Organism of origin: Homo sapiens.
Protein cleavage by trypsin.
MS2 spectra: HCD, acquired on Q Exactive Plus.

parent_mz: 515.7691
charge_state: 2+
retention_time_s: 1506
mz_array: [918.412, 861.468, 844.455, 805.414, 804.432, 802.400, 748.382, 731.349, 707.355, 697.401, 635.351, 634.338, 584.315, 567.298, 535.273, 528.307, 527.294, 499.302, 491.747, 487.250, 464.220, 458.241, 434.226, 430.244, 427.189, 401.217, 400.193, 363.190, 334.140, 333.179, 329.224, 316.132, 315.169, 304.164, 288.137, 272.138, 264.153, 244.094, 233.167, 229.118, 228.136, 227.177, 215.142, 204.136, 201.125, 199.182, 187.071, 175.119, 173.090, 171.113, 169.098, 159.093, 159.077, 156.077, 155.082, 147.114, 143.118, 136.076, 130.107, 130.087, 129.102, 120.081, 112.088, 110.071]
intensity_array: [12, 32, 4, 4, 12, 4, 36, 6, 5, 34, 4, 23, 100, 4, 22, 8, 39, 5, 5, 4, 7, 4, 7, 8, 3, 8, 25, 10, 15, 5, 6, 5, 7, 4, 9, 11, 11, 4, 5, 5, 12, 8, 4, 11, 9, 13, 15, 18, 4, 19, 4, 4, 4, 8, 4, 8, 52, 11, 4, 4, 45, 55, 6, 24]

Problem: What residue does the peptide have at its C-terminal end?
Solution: The residue is arginine (R).

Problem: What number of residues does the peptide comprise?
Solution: It contains 10 residues.

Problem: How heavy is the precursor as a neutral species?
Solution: 1029.524 Da, which is the difference m/z − 1.00728 multiplied by 2.

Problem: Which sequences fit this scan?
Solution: EGFLGPPASR
Conf.: very high, 99%

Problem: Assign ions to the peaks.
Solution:
ion	m/z
y1 +R	175.119
y4 +PAS	430.244
y5 +P	527.294
y5^2	264.153
y6 +G	584.315
y7 +L	697.401
b2 +EG	187.071
b3 +F	334.140
b3-H2O	316.132
a2	159.077
imm. R-NH3	112.088
imm. F	120.081